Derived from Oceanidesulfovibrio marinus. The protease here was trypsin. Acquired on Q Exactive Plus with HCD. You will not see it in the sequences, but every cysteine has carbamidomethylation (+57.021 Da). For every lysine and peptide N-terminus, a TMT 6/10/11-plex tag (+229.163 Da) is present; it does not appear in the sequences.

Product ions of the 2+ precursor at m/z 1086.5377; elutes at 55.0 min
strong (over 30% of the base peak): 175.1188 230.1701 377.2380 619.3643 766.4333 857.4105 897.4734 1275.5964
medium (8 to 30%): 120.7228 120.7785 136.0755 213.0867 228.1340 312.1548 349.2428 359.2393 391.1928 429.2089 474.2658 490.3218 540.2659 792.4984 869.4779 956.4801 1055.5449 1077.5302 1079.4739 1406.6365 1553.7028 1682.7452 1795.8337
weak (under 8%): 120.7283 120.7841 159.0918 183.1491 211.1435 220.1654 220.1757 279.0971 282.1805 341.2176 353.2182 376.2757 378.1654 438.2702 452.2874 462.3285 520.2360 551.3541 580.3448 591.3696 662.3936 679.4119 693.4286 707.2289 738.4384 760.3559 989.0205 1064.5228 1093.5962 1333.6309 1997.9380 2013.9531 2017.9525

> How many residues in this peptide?
The peptide has 17 residues.

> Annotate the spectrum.
175.1188 → y1 +R
391.1928 → y3 +TD
520.2360 → y4 +E
1079.4739 → y10
1275.5964 → y12 +PV
1406.6365 → y13 +M
1553.7028 → y14 +F
1682.7452 → y15 +E
1795.8337 → y16 +I
377.2380 → b1 +F
490.3218 → b2 +I
619.3643 → b3 +E
766.4333 → b4 +F
897.4734 → b5 +M
1093.5962 → b7 +PV
1997.9380 → b16
349.2428 → a1
462.3285 → a2
591.3696 → a3
738.4384 → a4
869.4779 → a5
1077.5302 → p-H2O(2+)
159.0918 → immonium W
230.1701 → whole tag

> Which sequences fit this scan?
{"FIEFMPVGGGTTWETDR": "almost certain"}